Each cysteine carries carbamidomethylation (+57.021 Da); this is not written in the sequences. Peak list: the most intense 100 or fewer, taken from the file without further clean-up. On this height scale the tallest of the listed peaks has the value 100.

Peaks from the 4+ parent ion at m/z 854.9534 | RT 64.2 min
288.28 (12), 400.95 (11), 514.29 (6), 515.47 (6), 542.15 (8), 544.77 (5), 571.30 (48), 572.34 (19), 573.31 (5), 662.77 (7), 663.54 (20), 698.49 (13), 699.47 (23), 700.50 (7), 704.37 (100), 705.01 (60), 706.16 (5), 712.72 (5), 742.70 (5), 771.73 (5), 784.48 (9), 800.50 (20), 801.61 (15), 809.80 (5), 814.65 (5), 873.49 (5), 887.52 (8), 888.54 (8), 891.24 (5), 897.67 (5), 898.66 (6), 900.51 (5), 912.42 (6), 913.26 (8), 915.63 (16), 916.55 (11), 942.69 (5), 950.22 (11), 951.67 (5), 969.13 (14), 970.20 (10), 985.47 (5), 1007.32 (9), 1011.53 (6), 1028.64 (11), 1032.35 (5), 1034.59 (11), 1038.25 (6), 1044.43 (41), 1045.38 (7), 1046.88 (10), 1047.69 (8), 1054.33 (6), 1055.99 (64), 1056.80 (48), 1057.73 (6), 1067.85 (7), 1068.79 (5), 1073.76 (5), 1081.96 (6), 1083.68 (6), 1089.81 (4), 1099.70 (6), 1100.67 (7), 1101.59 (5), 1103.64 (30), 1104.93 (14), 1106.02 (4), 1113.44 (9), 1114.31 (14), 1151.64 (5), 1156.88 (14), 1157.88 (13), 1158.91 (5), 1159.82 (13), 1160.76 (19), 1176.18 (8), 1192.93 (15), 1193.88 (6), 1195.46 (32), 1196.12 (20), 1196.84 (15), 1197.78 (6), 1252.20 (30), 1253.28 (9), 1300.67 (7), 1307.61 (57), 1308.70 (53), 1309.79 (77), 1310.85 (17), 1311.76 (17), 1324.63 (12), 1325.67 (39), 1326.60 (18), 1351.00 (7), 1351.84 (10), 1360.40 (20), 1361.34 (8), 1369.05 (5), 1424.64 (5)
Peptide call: NVREATESFASDPITYRPVAIALDTKGPEIR
Match confidence: 99%
PTMs: none; Chemical formula: C150H242N42O49; Calculated monoisotopic mass: 3415.7736 Da; Precursor error: +3.2 ppm; Intensity explained: 39%; Cleavages seen: 14 of 30; Observed mass: 3415.784 Da; Order not shown by the fragments: N1-S8, I14-V19, A20-I21, D24-T25, P28-E29, I30-R31
Peak annotations:
y2 288.28
b7^2+ or y7^2+ 400.95
y4 514.29
y5 571.30
y5 13C 572.34
y6 699.47
y6 13C 700.50
y19^3+ 704.37
y7 or b7 800.50
b8 887.52
y8 915.63
y8 13C 916.55
y18^2+ 1007.32
y9 1028.64
b9 1034.59
y19-18^2+ 1046.88
y19^2+ 1055.99
b19^2+ 1067.85
y10 1099.70
y20^2+ 1113.44
y21^2+ 1156.88
b21^2+ 1159.82
b22^2+ 1195.46
b12 1307.61
b12 13C 1308.70

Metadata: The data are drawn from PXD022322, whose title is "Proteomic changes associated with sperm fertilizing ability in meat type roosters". Organism: Gallus gallus. Sample details: material: spermatozoa. The digestion used trypsin. Spectra from LTQ Orbitrap Velos. Low-resolution MS/MS; allow 0.5 m/z on fragment masses.